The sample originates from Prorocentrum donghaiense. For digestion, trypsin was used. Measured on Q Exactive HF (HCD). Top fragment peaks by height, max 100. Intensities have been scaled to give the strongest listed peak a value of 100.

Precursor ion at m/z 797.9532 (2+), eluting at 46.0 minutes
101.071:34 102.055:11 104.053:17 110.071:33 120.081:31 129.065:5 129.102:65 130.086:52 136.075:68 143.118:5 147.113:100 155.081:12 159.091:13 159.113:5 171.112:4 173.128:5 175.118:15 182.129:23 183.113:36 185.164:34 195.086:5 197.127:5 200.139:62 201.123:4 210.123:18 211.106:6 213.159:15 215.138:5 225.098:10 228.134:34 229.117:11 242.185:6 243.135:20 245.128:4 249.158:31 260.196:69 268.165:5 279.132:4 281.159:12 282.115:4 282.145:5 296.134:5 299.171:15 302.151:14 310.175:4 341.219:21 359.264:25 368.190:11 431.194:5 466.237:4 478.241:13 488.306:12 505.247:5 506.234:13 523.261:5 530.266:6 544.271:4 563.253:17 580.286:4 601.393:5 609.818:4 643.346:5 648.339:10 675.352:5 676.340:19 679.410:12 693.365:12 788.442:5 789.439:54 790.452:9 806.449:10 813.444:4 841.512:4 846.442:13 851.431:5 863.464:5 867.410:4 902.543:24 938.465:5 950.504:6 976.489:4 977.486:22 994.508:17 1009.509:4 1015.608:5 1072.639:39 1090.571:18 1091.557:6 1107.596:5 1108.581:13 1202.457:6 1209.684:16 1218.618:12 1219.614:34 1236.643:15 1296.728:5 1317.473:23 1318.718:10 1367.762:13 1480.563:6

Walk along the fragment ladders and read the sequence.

The precursor ion at m/z 797.9532 carries charge 2+, so its neutral mass is 1593.892 Da.

y series, reading in from the C-terminus, initial value water plus a proton (19.018):
y1 147.113: +128.095 = K
y2 260.196: +113.083 = L/I
y3 359.264: +99.068 = V
y4 488.306: +129.042 = E
y5 601.393: +113.087 = L/I
y? 902.543: +301.150 = residues not identified by this step
y? 1015.608: +113.065 = L/I
y? 1072.639: +57.031 = G
y? 1209.684: +137.045 = H
y? 1296.728: +87.044 = S
y? 1367.762: +71.034 = A
Last y ion to whole peptide (MH+): 227.14 = a gap that could be A + R, or L/I + N, or Q + V

b series, reading in from the N-terminus, initial value a proton (1.007):
b2 228.134: +227.127 = a gap that could be A + R, or L/I + N, or Q + V
b3 299.171: +71.037 = A
b5 523.261: +224.090 = a gap that could be H + S
b6 580.286: +57.025 = G
b7 693.365: +113.079 = L/I
b8 806.449: +113.084 = L/I
b9 863.464: +57.015 = G
b10 994.508: +131.044 = M
b11 1107.596: +113.088 = L/I
b12 1236.643: +129.047 = E
Step from the last b ion to MH+ less water: 340.25 = residues not identified by this step

That gives (227.127 Da)ASHGLLGMLEVLK; these steps do not settle the rest. L is written for L/I.

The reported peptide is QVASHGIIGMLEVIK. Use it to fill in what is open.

- QV: calculated 227.127, observed 227.127
The peptide's calculated mass is 1593.891 Da.

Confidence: very strong, 99%
Peak identities:
101.071  a1
102.055  immonium E
104.053  immonium M
110.071  immonium H
129.102  y1-H2O
130.086  y1-NH3
143.118  internal VA-CO
147.113  y1
171.112  internal VA
185.164  internal VI-CO
195.086  internal HG
200.139  a2
201.123  internal EV-CO
210.123  b2-H2O
211.106  b2-NH3
213.159  internal VI
215.138  internal LE-CO
225.098  internal SH
228.134  b2
229.117  internal EV
242.185  y2-H2O
243.135  internal LE
260.196  y2
281.159  b3-H2O
282.145  b3-NH3
296.134  internal ASH
299.171  b3
302.151  internal IGM
341.219  internal GIIG
359.264  y3
368.190  b4-H2O
431.194  internal GMLE
488.306  y4
505.247  b5-H2O
506.234  b5-NH3
523.261  b5
563.253  b6-NH3
580.286  b6
601.393  y5
609.818  b12-H2O^2
675.352  b7-H2O
676.340  b7-NH3
693.365  b7
788.442  b8-H2O
806.449  b8
846.442  b9-NH3
863.464  b9
902.543  y8
976.489  b10-H2O
977.486  b10-NH3
994.508  b10
1015.608  y9
1072.639  y10
1090.571  b11-NH3
1107.596  b11
1209.684  y11
1218.618  b12-H2O
1219.614  b12-NH3
1236.643  b12
1296.728  y12
1367.762  y13